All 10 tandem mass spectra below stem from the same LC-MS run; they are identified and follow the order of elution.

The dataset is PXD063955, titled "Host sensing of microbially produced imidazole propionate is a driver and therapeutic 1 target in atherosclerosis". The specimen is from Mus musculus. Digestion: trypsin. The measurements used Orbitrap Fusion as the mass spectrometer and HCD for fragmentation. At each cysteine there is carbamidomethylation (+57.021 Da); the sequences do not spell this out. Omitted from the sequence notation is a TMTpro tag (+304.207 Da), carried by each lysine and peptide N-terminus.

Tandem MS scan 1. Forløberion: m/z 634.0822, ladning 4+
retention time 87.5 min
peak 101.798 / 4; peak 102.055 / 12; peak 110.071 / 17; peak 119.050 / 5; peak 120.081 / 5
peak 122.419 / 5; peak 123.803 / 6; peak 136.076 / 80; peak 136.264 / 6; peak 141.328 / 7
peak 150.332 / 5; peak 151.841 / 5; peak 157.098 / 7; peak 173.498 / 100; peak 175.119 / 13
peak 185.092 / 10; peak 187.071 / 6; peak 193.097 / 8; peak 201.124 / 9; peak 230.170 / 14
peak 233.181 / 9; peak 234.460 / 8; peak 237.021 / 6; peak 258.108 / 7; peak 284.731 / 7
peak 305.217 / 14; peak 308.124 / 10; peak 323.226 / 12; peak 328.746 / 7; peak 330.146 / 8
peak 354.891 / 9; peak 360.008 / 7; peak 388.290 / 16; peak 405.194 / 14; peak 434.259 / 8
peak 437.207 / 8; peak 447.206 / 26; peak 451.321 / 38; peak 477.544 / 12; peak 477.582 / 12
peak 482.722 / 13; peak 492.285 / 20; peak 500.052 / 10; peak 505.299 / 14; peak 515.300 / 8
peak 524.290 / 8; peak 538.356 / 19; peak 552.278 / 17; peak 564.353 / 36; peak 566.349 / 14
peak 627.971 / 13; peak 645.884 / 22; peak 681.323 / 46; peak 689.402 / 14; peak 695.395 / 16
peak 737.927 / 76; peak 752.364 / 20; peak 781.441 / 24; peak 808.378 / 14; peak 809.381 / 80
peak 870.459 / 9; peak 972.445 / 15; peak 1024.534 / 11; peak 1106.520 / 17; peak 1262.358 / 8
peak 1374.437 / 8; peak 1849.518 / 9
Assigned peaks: {"451.32": "y1 +K", "566.35": "y2 +D", "695.40": "y3 +E", "564.35": "y4^2+ +K", "645.88": "y5^2+ +Y", "689.40": "y6^2+ +S", "737.93": "y7^2+ +P", "492.29": "y7^3+", "781.44": "y8^2+ +S", "552.28": "b2 +SC", "681.32": "b3 +E", "752.36": "b4 +A", "809.38": "b5 +G", "972.45": "b6 +Y", "524.29": "a2", "157.10": "int SP-CO", "185.09": "int SP", "258.11": "int EAG", "308.12": "int GYS", "1024.53": "int PSYKED", "102.06": "immonium E", "136.08": "immonium Y", "305.22": "whole tag"}
Best match: SCEAGYSPSYKEDK - 99%
Modified residues: only the fixed ones
Calculated mass: 2532.2988 Da
Error: +0.4 ppm
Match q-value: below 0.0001
Protein match: Cathepsin B (Ctsb, P10605)
Location: 210-223
Measured neutral mass: 2532.300 Da

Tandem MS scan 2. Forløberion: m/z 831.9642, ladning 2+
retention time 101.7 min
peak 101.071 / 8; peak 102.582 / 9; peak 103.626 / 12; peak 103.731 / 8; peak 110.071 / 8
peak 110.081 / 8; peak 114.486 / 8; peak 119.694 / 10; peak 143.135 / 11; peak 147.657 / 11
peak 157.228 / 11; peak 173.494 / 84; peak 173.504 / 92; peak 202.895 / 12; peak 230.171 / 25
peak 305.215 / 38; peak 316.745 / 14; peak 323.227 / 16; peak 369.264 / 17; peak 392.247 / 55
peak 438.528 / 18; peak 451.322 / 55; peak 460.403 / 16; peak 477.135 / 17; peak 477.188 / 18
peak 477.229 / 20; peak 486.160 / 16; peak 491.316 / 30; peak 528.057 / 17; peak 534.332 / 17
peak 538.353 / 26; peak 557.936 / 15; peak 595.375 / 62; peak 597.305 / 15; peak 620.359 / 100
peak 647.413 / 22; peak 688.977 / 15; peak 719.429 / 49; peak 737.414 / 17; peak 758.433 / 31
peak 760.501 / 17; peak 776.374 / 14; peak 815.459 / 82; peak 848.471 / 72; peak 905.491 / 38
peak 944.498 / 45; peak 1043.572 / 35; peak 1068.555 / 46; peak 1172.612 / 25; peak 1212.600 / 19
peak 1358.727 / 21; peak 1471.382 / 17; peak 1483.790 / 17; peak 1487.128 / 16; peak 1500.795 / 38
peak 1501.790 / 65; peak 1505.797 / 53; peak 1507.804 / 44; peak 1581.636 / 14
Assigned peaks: {"451.32": "y1 +K", "538.35": "y2 +S", "595.38": "y3 +G", "758.43": "y4 +Y", "815.46": "y5 +G", "944.50": "y6 +E", "1043.57": "y7 +V", "1172.61": "y8 +E", "392.25": "b1 +S", "491.32": "b2 +V", "620.36": "b3 +E", "719.43": "b4 +V", "848.47": "b5 +E", "905.49": "b6 +G", "1068.56": "b7 +Y", "1212.60": "b9 +GS", "305.22": "whole tag"}
Best match: SVEVEGYGSK - 99%
Modified residues: only the fixed ones
Calculated mass: 1661.9121 Da
Error: +1.0 ppm
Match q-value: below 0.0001
Measured neutral mass: 1661.914 Da

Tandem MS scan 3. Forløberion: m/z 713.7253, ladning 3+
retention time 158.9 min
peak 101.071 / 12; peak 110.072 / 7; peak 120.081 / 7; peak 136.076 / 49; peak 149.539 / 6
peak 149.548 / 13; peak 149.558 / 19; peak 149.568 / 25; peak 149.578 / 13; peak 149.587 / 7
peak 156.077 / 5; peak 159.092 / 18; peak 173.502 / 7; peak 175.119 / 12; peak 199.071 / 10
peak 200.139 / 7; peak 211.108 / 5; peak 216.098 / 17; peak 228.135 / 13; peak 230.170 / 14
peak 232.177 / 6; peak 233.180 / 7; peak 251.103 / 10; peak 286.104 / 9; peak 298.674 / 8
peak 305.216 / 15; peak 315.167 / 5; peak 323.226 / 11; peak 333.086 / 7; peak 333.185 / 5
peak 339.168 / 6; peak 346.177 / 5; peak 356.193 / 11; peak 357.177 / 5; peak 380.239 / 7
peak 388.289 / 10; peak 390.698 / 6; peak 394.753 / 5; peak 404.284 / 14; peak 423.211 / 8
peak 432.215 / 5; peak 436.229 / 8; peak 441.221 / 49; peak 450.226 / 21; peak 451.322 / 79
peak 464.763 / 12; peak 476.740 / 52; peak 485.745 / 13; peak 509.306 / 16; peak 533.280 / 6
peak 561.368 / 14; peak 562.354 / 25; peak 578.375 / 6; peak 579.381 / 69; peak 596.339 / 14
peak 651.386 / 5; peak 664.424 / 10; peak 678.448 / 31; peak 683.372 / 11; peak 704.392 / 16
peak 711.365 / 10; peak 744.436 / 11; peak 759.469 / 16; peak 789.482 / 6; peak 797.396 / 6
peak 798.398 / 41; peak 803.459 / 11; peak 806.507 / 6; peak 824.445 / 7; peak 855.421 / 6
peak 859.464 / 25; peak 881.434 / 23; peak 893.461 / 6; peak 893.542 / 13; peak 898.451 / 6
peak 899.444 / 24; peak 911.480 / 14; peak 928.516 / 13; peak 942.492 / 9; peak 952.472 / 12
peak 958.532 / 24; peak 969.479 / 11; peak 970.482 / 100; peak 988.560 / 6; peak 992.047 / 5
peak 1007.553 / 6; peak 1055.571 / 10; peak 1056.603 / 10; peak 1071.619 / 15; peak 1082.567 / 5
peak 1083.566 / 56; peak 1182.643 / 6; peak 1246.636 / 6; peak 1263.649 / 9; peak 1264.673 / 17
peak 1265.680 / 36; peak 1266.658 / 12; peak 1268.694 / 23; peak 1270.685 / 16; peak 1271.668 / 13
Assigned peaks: {"451.32": "y1 +K", "579.38": "y2 +Q", "678.45": "y3 +V", "806.51": "y4 +Q", "893.54": "y5 +S", "1056.60": "y6 +Y", "509.31": "b2 +GF", "596.34": "b3 +S", "683.37": "b4 +S", "798.40": "b5 +D", "899.44": "b6 +T", "970.48": "b7 +A", "1083.57": "b8 +L", "1246.64": "b9 +Y", "561.37": "y2-H2O", "562.35": "y2-NH3", "789.48": "y4-NH3", "881.43": "b6-H2O", "952.47": "b7-H2O", "942.49": "a7", "1055.57": "a8", "315.17": "int SQV", "356.19": "int QVQ", "101.07": "immonium Q", "120.08": "immonium F", "136.08": "immonium Y", "305.22": "whole tag"}
Best match: GFSSDTALYSQVQK - 99%
Modified residues: only the fixed ones
Calculated mass: 2138.1505 Da
Error: +1.7 ppm
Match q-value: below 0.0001
Protein match: Docking protein 1 (Dok1, P97465)
Location: 442-455
Measured neutral mass: 2138.154 Da

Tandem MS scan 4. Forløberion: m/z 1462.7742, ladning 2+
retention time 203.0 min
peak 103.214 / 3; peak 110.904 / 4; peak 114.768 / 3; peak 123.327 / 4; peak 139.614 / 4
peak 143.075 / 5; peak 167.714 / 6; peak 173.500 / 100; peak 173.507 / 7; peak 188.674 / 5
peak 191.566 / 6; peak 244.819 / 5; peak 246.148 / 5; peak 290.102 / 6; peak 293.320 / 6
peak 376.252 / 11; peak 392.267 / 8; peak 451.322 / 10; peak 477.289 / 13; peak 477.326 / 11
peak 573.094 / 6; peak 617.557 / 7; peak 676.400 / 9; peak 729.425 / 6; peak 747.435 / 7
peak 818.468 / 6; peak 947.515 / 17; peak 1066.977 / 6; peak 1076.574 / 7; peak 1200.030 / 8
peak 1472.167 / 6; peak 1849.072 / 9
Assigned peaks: {"451.32": "y1 +K", "376.25": "b1 +A", "676.40": "b5", "747.44": "b6 +A", "818.47": "b7 +A", "947.52": "b8 +E", "729.43": "b6-H2O"}
Best match: AAAASAAEAGIATPGTEDSDDALLK - 90%
Modified residues: only the fixed ones
Calculated mass: 2923.5272 Da
Error: +2.3 ppm
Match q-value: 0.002
Protein match: 26S proteasome non-ATPase regulatory subunit 4 (Psmd4, O35226)
Location: 238-262
Measured neutral mass: 2923.534 Da

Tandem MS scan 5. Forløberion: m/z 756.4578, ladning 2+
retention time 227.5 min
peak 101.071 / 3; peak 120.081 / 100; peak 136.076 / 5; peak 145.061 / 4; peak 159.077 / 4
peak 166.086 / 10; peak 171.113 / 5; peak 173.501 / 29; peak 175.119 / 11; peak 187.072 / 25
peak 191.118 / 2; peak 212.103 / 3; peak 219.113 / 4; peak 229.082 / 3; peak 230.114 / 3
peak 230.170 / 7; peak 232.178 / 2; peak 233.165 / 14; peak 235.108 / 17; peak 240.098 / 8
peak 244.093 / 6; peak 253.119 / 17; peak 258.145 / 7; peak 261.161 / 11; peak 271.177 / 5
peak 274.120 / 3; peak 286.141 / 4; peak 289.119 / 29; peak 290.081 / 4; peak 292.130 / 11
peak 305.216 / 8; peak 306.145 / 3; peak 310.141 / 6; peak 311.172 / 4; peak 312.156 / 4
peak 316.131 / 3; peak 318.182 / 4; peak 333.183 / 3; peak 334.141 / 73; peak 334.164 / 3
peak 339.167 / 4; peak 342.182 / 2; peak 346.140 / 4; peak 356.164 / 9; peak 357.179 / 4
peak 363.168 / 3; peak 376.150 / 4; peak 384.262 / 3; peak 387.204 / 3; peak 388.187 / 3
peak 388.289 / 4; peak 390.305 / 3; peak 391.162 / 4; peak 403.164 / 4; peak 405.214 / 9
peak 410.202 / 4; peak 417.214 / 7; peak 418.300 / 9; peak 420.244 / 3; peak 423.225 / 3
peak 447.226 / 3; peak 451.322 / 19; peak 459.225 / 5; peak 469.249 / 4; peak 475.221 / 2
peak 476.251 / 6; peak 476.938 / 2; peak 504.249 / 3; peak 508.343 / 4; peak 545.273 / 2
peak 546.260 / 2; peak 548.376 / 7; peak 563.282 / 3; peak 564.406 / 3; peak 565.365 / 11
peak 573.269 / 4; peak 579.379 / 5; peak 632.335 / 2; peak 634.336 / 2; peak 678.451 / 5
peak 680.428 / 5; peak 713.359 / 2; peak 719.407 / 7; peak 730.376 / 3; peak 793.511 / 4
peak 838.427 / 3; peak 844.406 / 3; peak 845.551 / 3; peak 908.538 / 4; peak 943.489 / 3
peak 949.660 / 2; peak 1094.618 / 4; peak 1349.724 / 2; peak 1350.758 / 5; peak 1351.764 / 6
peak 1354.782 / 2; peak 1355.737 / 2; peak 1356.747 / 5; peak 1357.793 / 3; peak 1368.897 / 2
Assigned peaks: {"451.32": "y1 +K", "508.34": "y2 +G", "579.38": "y3 +A", "680.43": "y4 +T", "793.51": "y5 +L", "908.54": "y6 +D", "1094.62": "y7 +W", "418.30": "b1 +L", "719.41": "b3 +WD", "390.31": "a1", "305.22": "whole tag"}
Best match: LWDLTAGK - 90%
Modified residues: only the fixed ones
Calculated mass: 1510.9005 Da
Error: +0.4 ppm
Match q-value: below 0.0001
Protein match: Katanin p80 WD40 repeat-containing subunit B1 (Katnb1, Q8BG40)
Location: 173-180
Measured neutral mass: 1510.901 Da

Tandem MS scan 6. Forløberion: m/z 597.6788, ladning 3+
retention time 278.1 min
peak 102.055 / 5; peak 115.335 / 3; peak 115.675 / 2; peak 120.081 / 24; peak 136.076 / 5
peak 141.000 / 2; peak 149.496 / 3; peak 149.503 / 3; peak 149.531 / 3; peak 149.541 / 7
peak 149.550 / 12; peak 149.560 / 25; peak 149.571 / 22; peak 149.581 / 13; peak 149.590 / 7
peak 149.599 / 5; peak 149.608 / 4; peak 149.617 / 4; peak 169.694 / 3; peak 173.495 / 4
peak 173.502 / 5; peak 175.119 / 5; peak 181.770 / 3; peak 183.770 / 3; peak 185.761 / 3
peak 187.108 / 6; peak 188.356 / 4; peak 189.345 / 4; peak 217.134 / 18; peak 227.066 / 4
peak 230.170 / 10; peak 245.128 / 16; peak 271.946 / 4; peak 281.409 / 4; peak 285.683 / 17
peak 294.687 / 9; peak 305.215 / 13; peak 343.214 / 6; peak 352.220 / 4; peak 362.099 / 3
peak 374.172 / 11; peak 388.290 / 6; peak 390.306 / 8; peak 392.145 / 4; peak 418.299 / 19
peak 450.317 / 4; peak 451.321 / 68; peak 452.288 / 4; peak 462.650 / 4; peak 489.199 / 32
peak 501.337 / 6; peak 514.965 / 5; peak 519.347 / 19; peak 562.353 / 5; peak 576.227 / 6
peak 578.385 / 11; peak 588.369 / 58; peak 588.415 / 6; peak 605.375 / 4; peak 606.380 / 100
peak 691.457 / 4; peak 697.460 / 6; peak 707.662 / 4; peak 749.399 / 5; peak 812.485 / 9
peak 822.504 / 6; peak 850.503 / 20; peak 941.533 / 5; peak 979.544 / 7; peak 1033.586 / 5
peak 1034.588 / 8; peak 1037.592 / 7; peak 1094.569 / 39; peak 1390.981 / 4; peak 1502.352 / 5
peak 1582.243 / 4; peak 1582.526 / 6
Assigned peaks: {"451.32": "y1 +K", "697.46": "y3 +VF", "812.49": "y4 +D", "941.53": "y5 +E", "418.30": "b1 +L", "519.35": "b2 +T", "606.38": "b3 +S", "850.50": "b5 +PF", "979.54": "b6 +E", "1094.57": "b7 +D", "501.34": "b2-H2O", "588.37": "b3-H2O", "390.31": "a1", "578.39": "a3", "822.50": "a5", "217.13": "int PF-CO", "245.13": "int PF", "374.17": "int PFE", "392.15": "int FED", "489.20": "int PFED", "102.06": "immonium E", "120.08": "immonium F", "305.22": "whole tag"}
Best match: LTSPFEDVFK - 99%
Modified residues: only the fixed ones
Calculated mass: 1790.0111 Da
Error: +1.9 ppm
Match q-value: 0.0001
Protein match: DNA polymerase alpha subunit B (Pola2, P33611)
Location: 394-403
Measured neutral mass: 1790.015 Da

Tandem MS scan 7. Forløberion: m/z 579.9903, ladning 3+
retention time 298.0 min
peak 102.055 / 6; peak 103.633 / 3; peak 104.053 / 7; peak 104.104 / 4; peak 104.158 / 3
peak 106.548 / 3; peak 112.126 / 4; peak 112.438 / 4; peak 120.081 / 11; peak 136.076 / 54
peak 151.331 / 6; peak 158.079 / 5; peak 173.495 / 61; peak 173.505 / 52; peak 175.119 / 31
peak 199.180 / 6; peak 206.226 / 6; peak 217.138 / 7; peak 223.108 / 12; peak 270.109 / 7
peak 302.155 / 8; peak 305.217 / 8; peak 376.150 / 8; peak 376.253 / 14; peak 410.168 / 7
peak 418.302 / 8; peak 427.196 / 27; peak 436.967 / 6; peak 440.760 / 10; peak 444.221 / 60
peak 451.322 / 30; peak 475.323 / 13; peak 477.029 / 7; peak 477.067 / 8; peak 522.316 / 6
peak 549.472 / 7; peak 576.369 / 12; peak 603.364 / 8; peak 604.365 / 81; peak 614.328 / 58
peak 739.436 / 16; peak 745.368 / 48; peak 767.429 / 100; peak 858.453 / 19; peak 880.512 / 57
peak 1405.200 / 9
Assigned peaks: {"175.12": "y1 +R", "444.22": "y4 +PGD", "614.33": "y6 +GI", "745.37": "y7 +M", "858.45": "y8 +L", "376.25": "b1 +A", "475.32": "b2 +V", "604.37": "b3 +E", "767.43": "b4 +Y", "880.51": "b5 +L", "427.20": "y4-NH3", "576.37": "a3", "739.44": "a4", "270.11": "int PGD", "302.16": "int LMG", "102.06": "immonium E", "104.05": "immonium M", "136.08": "immonium Y", "305.22": "whole tag"}
Best match: AVEYLLMGIPGDR - 99%
Modified residues: only the fixed ones
Calculated mass: 1736.9456 Da
Error: +2.0 ppm
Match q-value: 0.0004
Protein match: UV excision repair protein RAD23 homolog B (Rad23b, P54728)
Location: 221-233
Measured neutral mass: 1736.949 Da

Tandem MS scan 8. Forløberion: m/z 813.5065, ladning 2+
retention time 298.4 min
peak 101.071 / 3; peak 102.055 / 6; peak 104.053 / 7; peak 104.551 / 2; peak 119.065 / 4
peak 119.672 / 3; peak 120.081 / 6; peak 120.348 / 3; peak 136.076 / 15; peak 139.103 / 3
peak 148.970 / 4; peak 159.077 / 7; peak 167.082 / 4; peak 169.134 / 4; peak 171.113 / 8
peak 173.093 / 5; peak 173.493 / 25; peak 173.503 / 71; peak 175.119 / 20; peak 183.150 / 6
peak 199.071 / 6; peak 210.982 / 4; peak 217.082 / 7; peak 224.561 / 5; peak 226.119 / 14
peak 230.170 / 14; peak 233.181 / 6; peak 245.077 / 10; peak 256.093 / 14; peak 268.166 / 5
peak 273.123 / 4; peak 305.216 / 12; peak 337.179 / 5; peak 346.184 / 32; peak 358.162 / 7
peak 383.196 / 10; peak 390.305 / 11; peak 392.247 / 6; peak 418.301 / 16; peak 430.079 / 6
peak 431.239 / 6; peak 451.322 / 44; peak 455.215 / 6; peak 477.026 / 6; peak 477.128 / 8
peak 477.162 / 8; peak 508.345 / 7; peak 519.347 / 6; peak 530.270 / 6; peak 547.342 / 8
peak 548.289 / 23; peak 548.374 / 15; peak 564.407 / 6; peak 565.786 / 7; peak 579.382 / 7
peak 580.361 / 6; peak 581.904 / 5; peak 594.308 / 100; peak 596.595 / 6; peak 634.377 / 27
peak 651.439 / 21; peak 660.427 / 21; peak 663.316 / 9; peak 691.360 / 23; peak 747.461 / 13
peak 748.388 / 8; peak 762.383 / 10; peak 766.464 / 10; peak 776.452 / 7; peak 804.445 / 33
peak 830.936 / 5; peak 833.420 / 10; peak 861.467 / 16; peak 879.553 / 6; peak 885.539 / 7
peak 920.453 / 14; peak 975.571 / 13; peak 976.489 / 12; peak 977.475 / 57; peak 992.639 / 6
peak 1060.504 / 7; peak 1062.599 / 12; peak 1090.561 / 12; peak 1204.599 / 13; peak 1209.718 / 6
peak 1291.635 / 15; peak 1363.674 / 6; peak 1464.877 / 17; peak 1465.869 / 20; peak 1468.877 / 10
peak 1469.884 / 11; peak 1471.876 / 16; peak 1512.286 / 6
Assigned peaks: {"451.32": "y1 +K", "564.41": "y2 +I", "651.44": "y3 +S", "766.46": "y4 +D", "879.55": "y5 +L", "992.64": "y6 +I", "418.30": "b1 +I", "519.35": "b2 +T", "634.38": "b3 +D", "747.46": "b4 +I", "975.57": "b6 +LD", "1062.60": "b7 +S", "390.31": "a1", "305.22": "whole tag"}
Best match: ITDILDSIK - 99%
Modified residues: only the fixed ones
Calculated mass: 1624.9897 Da
Error: +5.4 ppm
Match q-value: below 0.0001
Protein match: Carbonic anhydrase 13 (Ca13, Q9D6N1)
Location: 161-169
Measured neutral mass: 1624.998 Da
Apparently also in the isolation window: SSDPLGDTASNLGSAVDELMR/3 at m/z 813.74, with y1 175.12, y4 548.29, b3 594.31, y5 663.32, b4 691.36, y6 762.38, b5 804.45, y7 833.42, b6 861.47, y8 920.45, b7 976.49, y9 977.48, y10 1090.56, y11 1204.60, y12 1291.64

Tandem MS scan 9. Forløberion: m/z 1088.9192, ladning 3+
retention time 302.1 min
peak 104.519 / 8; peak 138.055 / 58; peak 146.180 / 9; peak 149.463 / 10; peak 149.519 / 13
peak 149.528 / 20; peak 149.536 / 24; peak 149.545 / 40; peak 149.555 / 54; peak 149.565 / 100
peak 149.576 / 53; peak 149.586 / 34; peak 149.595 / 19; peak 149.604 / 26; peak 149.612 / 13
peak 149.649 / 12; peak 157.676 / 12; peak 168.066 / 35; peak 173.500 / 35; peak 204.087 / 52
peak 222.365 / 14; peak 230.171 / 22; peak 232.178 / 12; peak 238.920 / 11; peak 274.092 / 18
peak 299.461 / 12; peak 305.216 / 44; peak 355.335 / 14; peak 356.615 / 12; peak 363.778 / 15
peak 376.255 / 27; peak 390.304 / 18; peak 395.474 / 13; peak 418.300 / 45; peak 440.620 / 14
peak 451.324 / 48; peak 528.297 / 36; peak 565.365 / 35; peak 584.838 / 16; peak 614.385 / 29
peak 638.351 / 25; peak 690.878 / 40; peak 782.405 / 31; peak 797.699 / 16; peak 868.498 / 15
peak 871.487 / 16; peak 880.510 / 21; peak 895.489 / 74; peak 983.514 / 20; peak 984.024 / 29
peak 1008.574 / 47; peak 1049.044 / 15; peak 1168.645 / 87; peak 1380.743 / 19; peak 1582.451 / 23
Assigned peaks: {"451.32": "y1 +K", "614.39": "y2 +Y", "871.49": "y4 +QE", "1049.04": "y15^2+", "418.30": "b1 +I", "528.30": "b7^2+", "584.84": "b8^2+ +L", "1380.74": "b10 +PD", "690.88": "b10^2+", "390.30": "a1", "305.22": "whole tag"}
Best match: IHVQGTDLPDPIATFQQLDQEYK - 90%
Modified residues: only the fixed ones
Calculated mass: 3263.7323 Da
Error: +1.1 ppm
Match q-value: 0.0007
Protein match: Probable ATP-dependent RNA helicase DDX52 (Ddx52, Q8K301)
Location: 150-172
Measured neutral mass: 3263.736 Da
Apparently also in the isolation window: AFDSGIIPMEFVNK/2 at m/z 1088.60, with y2 565.37, b3 638.35, b5 782.41, b6 895.49, b7 1008.57, y7 1168.65

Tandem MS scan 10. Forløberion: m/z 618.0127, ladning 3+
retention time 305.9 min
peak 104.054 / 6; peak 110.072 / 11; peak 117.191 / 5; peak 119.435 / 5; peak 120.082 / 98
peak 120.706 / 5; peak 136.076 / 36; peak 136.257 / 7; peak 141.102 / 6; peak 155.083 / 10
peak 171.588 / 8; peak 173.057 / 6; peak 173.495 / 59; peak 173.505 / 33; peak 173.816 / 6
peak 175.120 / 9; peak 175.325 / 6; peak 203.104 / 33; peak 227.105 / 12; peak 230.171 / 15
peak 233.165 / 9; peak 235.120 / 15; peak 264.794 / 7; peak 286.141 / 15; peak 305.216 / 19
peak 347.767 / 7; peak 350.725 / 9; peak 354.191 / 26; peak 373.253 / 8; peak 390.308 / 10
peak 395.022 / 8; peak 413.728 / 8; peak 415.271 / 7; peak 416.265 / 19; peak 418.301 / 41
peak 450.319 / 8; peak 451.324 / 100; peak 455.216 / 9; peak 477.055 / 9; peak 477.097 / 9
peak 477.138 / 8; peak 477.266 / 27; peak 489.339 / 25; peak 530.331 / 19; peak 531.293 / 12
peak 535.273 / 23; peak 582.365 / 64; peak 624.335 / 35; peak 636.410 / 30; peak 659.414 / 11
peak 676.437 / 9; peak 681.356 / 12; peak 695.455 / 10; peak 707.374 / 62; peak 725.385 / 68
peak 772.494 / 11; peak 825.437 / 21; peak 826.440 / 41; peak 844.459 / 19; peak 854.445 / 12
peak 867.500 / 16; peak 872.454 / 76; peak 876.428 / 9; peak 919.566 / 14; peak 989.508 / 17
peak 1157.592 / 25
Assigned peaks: {"451.32": "y1 +K", "582.37": "y2 +M", "695.46": "y3 +L", "867.50": "y5 +GD", "477.27": "b2 +GD", "624.34": "b3 +F", "725.39": "b4 +T", "872.45": "b5 +F", "1157.59": "b8 +IGD", "707.37": "b4-H2O", "854.45": "b5-H2O", "844.46": "a5", "173.06": "int GD", "286.14": "int IGD", "104.05": "immonium M", "120.08": "immonium F", "305.22": "whole tag"}
Best match: GDFTFIGDLMK - 99%
Modified residues: only the fixed ones
Calculated mass: 1851.0098 Da
Error: +3.5 ppm
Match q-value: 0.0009
Protein match: Non-SMC condensin I complex, subunit G (Ncapg, E9PWG6)
Location: 387-397
Measured neutral mass: 1851.016 Da